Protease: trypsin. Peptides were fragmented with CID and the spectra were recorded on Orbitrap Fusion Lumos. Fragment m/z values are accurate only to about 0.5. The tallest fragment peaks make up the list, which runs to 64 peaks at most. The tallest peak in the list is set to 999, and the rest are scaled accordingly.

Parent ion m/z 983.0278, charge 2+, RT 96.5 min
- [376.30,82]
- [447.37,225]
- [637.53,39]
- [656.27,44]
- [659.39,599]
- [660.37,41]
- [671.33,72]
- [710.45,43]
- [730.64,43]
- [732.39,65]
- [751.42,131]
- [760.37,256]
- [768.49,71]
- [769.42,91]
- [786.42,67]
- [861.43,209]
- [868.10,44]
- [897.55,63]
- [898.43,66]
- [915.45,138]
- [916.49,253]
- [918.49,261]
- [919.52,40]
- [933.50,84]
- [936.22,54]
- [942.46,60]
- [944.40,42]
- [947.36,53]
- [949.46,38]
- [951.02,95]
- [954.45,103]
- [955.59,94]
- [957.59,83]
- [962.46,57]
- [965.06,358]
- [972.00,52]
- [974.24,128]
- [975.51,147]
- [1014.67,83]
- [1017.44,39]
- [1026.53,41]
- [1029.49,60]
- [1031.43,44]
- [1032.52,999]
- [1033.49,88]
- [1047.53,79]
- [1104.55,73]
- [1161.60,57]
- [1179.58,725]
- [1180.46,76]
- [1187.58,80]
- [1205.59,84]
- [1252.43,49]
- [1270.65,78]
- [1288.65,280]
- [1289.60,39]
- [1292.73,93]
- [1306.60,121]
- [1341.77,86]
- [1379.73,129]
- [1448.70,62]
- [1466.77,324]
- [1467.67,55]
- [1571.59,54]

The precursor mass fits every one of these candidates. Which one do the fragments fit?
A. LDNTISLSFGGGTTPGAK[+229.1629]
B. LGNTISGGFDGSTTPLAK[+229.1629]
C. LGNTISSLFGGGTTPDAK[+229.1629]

C = LGNTISSLFGGGTTPDAK[+229.1629].

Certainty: very strong, 99%
Peak labels: 1032.52 (y9), 1179.58 (y10), 659.39 (y4), 1466.77 (y13), 1288.65 (b14-H2O), 918.49 (y7), 760.37 (y5), 916.49 (b9-NH3), 447.37 (y2), 861.43 (y6), 975.51 (y8), 915.45 (b9-H2O), 1379.73 (y12), 974.24 (p-H2O 2+), 1306.60 (b14), 1292.73 (y11), 769.42 (b8-NH3), 1033.49 (y9 iso1), 933.50 (b9), 1205.59 (b13), 957.59 (y8-H2O), 376.30 (y1), 1187.58 (b13-H2O), 1047.53 (b11), 1180.46 (y10 iso1), 1104.55 (b12), 768.49 (b8-H2O), 786.42 (b8), 1448.70 (y13-H2O), 1029.49 (b11-H2O), 962.46 (a10), 1161.60 (y10-H2O), 1467.67 (y13 iso1), 656.27 (b7-NH3), 660.37 (y4 iso1), 919.52 (y7 iso1)